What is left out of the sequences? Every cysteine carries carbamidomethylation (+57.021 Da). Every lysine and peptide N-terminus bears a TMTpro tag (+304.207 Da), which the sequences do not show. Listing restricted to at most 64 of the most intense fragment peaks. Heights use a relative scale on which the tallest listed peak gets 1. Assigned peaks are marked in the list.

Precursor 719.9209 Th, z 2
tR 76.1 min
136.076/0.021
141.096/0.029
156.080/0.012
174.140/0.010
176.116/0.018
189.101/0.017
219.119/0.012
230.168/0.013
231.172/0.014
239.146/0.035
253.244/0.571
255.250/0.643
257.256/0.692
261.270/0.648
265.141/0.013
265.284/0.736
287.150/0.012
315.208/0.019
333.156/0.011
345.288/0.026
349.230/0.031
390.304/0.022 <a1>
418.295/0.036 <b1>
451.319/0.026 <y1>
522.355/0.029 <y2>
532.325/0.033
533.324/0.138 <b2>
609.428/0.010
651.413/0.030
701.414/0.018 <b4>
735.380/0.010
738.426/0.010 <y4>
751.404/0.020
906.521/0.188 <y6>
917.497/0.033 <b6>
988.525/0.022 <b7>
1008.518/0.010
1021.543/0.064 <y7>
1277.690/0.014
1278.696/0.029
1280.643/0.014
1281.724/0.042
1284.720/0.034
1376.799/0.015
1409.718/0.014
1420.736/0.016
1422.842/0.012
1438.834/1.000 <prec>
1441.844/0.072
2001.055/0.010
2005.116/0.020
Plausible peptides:
1) IDPASEAK | 90%
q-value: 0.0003

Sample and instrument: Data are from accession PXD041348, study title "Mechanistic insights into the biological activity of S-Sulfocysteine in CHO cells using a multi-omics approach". Organism of origin: Cricetulus griseus. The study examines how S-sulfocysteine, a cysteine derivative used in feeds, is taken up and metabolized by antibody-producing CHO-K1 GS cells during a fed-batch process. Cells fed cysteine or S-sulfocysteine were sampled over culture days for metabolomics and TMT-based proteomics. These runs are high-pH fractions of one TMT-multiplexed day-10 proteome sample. Sample details: run type: fraction series; strain: CHO-K1 GS; material: cells; extract: tryptic peptides, high pH reversed-phase fraction; fraction: fraction 2. The digestion used trypsin. Instrument | timsTOF Pro.